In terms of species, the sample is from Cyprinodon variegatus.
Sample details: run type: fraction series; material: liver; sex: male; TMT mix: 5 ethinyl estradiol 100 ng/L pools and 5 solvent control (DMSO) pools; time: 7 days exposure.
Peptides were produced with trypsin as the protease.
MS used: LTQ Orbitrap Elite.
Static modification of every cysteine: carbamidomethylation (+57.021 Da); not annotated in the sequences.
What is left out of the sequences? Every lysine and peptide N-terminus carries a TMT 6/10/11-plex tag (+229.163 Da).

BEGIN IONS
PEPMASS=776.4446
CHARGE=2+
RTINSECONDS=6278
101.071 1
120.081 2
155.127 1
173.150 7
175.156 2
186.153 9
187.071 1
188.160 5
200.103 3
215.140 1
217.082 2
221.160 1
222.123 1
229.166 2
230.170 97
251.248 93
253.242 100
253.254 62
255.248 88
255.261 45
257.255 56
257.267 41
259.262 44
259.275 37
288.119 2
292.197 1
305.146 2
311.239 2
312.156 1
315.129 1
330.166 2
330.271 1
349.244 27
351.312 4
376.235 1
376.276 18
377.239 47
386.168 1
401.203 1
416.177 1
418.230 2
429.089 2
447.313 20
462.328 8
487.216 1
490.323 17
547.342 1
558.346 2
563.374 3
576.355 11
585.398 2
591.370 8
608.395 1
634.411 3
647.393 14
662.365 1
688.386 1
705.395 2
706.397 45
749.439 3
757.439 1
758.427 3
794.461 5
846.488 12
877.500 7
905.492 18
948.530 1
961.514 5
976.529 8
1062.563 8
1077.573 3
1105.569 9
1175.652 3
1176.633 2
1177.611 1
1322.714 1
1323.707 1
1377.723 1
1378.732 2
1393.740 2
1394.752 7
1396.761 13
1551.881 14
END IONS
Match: FLTDAQAEAK [very strong]
PTMs: only the fixed ones
Chemical formula: C64[13C]8H116N14[15N]2O21
Monoisotopic mass: 1550.8710 Da
Intensity explained: 39%
Backbone bonds with an ion: 8 of 9
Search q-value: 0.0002
Protein: Prosaposin (A0A3Q2CDA2)
Residues the ladder does not order: A5-Q6
Peak identities:
* 230.170 = whole tag
* 377.239 = b1
* 706.397 = b4
* 349.244 = a1
* 447.313 = y2
* 905.492 = b6
* 376.276 = y1
* 490.323 = b2
* 1551.881 = parent
* 647.393 = y4
* 846.488 = y6
* 576.355 = y3
* 1105.569 = b8
* 976.529 = b7
* 591.370 = b3
* 462.328 = a2
* 1062.563 = y8
* 877.500 = a6
* 961.514 = y7
* 758.427 = y5-NH3
* 1175.652 = y9
* 563.374 = a3
* 1077.573 = a8
* 330.166 = internal LTD
* 558.346 = y3-H2O
* 120.081 = Imm-F
* 288.119 = internal TDA
* 315.129 = internal DAQ
* 416.177 = internal TDAQ
* 386.168 = internal DAQA
* 688.386 = b4-H2O
* 101.071 = Imm-Q
* 401.203 = internal LTDA
* 948.530 = a7
* 757.439 = y5-H2O
* 312.156 = internal LTD-H2O